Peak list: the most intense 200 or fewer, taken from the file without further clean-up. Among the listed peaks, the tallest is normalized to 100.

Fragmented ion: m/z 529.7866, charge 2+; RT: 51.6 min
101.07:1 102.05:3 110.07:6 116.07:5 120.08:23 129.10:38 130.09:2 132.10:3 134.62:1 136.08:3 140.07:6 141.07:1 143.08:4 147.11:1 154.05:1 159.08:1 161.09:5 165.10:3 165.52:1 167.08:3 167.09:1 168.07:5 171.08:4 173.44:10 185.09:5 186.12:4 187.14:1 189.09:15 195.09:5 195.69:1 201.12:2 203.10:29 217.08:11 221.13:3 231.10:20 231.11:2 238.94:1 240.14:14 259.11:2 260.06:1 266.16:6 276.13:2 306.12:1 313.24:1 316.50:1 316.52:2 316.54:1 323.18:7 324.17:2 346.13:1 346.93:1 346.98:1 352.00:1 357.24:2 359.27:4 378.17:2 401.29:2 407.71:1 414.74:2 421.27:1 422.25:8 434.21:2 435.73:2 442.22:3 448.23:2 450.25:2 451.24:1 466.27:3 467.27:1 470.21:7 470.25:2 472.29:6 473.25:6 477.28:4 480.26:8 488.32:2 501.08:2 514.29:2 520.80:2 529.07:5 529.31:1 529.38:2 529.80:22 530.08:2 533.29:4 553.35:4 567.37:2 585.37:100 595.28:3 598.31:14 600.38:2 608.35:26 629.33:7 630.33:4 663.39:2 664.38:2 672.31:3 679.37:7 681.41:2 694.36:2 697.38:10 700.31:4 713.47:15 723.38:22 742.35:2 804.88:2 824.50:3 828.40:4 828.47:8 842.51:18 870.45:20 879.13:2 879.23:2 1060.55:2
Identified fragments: 132.10 = y1 +I | 359.27 = y3 +KV | 553.35 = y5 +GH | 681.41 = y6 +Q | 828.47 = y7 +F | 414.74 = y7²⁺ | 231.10 = b2 +TE | 378.17 = b3 +F | 700.31 = b6 +QGH | 828.40 = b7 +K | 664.38 = y6-NH3 | 470.25 = y8-H2O²⁺ | 203.10 = a2 | 672.31 = a6 | 101.07 = immonium Q | 102.05 = immonium E | 110.07 = immonium H | 120.08 = immonium F
Match: TEFQGHKVI
How sure: very high
Modified residues: none; Precursor error: +2.8 ppm; Matched intensity: 18%; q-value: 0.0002; Taxon: Homo sapiens; Order not shown by the fragments: T1-E2, G5-H6

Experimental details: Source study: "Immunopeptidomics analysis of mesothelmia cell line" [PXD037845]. The sample material stems from Homo sapiens. Measurement was carried out with no protease digestion. Recorded on Orbitrap Fusion.